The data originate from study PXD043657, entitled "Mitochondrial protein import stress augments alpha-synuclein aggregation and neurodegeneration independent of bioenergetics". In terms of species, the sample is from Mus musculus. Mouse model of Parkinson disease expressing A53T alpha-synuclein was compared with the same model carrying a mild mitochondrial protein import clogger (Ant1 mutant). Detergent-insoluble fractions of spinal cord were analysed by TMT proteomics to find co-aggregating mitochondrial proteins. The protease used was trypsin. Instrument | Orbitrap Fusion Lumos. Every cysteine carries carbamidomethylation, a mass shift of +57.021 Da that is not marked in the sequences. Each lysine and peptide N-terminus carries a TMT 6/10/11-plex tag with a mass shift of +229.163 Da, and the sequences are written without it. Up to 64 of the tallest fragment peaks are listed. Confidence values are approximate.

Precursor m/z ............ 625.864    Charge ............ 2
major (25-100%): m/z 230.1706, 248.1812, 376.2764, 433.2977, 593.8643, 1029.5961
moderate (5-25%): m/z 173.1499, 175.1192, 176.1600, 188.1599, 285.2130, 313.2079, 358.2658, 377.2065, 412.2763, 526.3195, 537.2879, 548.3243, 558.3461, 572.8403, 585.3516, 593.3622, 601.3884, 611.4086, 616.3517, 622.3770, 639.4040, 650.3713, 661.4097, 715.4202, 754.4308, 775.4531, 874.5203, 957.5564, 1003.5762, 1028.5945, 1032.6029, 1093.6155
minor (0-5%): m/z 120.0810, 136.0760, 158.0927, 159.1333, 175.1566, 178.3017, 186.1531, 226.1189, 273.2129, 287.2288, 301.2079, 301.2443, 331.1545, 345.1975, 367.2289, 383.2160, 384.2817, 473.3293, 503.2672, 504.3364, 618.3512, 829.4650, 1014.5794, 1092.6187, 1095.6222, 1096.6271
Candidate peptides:
* M[Oxidation]VNIDGK (99%)
Mods: oxidation on M1
Backbone bonds with an ion: 6 of 6
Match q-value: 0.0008
Protein match: Ras-related protein Rab-2B (Rab2b, P59279)
Protein's organism: Mus musculus
Precursor neutral mass: 1249.713 Da
Order not shown by the fragments: none
Ions assigned:
230.1706 → tag ion
358.2658 → y1-H2O
376.2764 → y1
377.2065 → b1
412.2763 → b2-CH4SO
433.2977 → y2
526.3195 → b3-CH4SO
548.3243 → y3
593.8643 → prec-CH4SO++
639.4040 → b4-CH4SO
661.4097 → y4
754.4308 → b5-CH4SO
775.4531 → y5
874.5203 → y6